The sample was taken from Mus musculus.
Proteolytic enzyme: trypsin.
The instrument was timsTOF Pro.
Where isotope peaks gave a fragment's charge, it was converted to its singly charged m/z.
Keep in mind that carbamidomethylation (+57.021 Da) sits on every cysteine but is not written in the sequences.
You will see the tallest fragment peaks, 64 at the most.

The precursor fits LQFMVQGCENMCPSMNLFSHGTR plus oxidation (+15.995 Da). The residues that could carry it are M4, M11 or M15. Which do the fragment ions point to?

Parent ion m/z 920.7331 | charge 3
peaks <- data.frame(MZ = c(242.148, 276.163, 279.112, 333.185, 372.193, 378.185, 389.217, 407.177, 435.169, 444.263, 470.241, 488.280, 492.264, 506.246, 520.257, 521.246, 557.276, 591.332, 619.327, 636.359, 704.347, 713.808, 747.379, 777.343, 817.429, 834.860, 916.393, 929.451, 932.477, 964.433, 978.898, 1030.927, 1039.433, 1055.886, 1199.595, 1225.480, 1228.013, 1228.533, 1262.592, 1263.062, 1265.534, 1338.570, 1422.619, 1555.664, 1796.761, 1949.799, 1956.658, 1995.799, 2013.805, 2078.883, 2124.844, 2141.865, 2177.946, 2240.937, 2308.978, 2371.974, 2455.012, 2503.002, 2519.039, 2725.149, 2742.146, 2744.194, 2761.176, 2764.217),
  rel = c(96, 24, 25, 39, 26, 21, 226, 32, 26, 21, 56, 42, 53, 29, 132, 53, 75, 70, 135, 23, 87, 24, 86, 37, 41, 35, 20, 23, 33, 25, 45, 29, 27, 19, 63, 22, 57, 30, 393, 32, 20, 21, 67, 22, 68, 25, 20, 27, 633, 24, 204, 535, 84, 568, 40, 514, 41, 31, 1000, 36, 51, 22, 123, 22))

Ion(s) y11 at 1262.592, b11 at 1338.570 and y12 at 1422.619: match for M15, no match for M11. The site that agrees with y17 at 2013.805, y18 at 2141.865 and y19 at 2240.937 is M15 and not M4. The answer is M15, corresponding to LQFMVQGCENMCPSM[+15.9949]NLFSHGTR.

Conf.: 0.99
Fragment assignments: b2 at 242.148 | y2 at 276.163 | y3 at 333.185 | b3-NH3 at 372.193 | internal-FMV at 378.185 | b3 at 389.217 | internal-QFM at 407.177 | y4 at 470.241 | a4 at 492.264 | internal-QFMV at 506.246 | b4 at 520.257 | y5 at 557.276 | a5 at 591.332 | b5 at 619.327 | y6 at 704.347 | b6 at 747.379 | y13^2 at 777.343 | y7 at 817.429 | b8 at 964.433 | y16^2 at 978.898 | y11 at 1262.592 | b11 at 1338.570 | y12 at 1422.619 | y15 at 1796.761 | y17-CH4SO at 1949.799 | y17-H2O at 1995.799 | y17 at 2013.805 | y18-NH3 at 2124.844 | y18 at 2141.865 | y19 at 2240.937 | y20 at 2371.974 | y21 at 2519.039